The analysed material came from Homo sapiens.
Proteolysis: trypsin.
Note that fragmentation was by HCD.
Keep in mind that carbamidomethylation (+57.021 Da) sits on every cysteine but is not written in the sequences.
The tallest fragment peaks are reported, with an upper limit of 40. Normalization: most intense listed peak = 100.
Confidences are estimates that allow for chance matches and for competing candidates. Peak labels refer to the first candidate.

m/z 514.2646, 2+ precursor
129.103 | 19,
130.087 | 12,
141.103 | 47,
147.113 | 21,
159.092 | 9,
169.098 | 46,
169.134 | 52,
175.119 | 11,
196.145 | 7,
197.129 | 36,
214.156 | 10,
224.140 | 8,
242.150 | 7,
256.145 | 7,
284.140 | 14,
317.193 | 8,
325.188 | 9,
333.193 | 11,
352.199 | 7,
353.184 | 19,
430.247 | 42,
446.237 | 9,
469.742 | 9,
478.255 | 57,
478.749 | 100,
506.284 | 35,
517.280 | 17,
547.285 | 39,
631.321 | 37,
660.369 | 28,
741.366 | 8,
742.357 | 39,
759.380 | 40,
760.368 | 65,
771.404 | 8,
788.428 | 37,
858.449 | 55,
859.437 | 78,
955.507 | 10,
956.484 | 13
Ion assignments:
y1 147.11
y2 333.19
y3 430.25
y4 517.28
y5 631.32
y6 760.37
y7 859.44
y8 956.48
y8^2+ 478.75
b2 169.10
y1-H2O 129.10
y1-NH3 130.09
y6-H2O 742.36
y8-H2O^2+ 469.74
a2 141.10
internal PV-CO 169.13
internal PV 197.13
internal PW-CO 256.15
internal PW 284.14
immonium W 159.09
Matches:
- APVQ[Deamidated]NSPWK	good, 95%
Mods: deamidation on Q4; Chemical formula: C47H70N12O14; Theoretical neutral mass: 1026.5134 Da; Explained intensity: 62%; Bond coverage: 8 of 8; Protein: Innate immunity activator protein (INAVA, Q3KP66); Species: Homo sapiens; Precursor neutral mass: 1026.515 Da